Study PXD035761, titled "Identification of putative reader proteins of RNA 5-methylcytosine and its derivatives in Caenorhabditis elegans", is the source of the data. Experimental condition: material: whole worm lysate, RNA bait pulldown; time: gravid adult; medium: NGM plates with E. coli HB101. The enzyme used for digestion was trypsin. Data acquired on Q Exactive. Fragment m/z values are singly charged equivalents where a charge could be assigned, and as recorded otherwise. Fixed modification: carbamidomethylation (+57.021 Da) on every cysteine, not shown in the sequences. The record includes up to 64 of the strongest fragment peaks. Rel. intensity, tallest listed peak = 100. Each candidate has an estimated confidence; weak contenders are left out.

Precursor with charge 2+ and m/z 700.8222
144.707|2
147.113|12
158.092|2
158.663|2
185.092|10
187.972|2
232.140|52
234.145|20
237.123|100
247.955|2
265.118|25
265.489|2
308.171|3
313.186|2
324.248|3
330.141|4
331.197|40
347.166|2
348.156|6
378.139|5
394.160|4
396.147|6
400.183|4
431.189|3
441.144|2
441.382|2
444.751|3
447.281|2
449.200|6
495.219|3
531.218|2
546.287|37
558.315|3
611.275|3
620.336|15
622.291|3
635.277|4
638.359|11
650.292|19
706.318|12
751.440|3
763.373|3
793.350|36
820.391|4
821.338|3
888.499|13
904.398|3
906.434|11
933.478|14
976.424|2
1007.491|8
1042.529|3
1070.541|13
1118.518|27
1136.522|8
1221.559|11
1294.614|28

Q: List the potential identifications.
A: TYT[+27.9949]TISCPSNTK
Conf.: probable, 85%

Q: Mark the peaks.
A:
m/z 147.11: y(1)
m/z 185.09: int PS
m/z 237.12: a(2)
m/z 265.12: b(2)
m/z 394.16: b(3)
m/z 400.18: int PSNT
m/z 546.29: y(5)
m/z 650.29: y(11)²⁺
m/z 706.32: y(6)
m/z 793.35: y(7)
m/z 906.43: y(8)
m/z 1118.52: y(10)-H2O
m/z 1136.52: y(10)

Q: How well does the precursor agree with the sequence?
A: Error in ppm: +0.6 (calculated m/z 700.8217).